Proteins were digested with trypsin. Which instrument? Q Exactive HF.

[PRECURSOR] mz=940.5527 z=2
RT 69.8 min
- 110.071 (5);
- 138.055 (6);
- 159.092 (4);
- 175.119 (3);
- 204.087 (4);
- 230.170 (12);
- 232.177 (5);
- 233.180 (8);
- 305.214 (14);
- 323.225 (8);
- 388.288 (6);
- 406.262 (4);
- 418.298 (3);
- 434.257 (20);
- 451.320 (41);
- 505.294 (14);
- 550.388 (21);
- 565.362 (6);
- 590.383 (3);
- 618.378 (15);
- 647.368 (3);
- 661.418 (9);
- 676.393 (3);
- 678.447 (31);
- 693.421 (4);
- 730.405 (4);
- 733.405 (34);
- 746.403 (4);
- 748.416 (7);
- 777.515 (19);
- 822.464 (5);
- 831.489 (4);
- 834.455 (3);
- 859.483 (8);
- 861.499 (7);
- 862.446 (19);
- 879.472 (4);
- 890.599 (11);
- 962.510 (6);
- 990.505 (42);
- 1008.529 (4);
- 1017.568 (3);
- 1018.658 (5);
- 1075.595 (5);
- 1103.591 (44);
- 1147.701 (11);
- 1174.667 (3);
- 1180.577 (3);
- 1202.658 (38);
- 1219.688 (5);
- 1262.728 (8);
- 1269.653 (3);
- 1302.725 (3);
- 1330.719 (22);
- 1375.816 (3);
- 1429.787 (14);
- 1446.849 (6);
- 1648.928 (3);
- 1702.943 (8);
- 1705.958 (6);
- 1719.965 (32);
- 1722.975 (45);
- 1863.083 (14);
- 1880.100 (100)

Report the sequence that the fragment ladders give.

The precursor at m/z 940.5527, charge 2+, has a neutral mass of 1879.091 Da.

From a start of water plus a proton (19.018), the y ions read from the C-terminal end:
y1 451.320: +432.302 = K(+304.21)
y2 550.388: +99.068 = V
y3 678.447: +128.059 = Q
y4 777.515: +99.068 = V
y5 890.599: +113.084 = L/I
y6 1018.658: +128.059 = Q
y7 1147.701: +129.043 = E
y8 1262.728: +115.027 = D
y9 1375.816: +113.088 = L/I
y10 1446.849: +71.033 = A
Delta mass, final y ion to intact peptide (MH+): 433.25 = E with the terminal +304.21

b-ion series, N-terminus onward, starting at 1.007 (a proton):
b1 434.257: +433.250 = E with the terminal +304.21
b2 505.294: +71.037 = A
b3 618.378: +113.084 = L/I
b4 733.405: +115.027 = D
b5 862.446: +129.041 = E
b6 990.505: +128.059 = Q
b7 1103.591: +113.086 = L/I
b8 1202.658: +99.067 = V
b9 1330.719: +128.061 = Q
b10 1429.787: +99.068 = V
Last b ion to whole peptide (MH+, less water): 432.30 = K(+304.21)

The matched peptide is [+304.2071]-EALDEQLVQVK[+304.2071], calculated mass 1879.091 Da. The steps do not tell L from I, so the letters chosen there are not shown by the ladders.

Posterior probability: 99%
Ion assignments: p (1880.100), b7 (1103.591), b6 (990.505), y1 (451.320), b8 (1202.658), b4 (733.405), y3 (678.447), b9 (1330.719), y2 (550.388), b1 (434.257), b5 (862.446), y4 (777.515), b3 (618.378), b2 (505.294), b10 (1429.787), whole tag (305.214), y5 (890.599), y7 (1147.701), y3-NH3 (661.418), y8 (1262.728), a6 (962.510), y10 (1446.849), a7 (1075.595), y6 (1018.658), a1 (406.262), a3 (590.383), y9 (1375.816), a5 (834.455), a8 (1174.667), a9 (1302.725)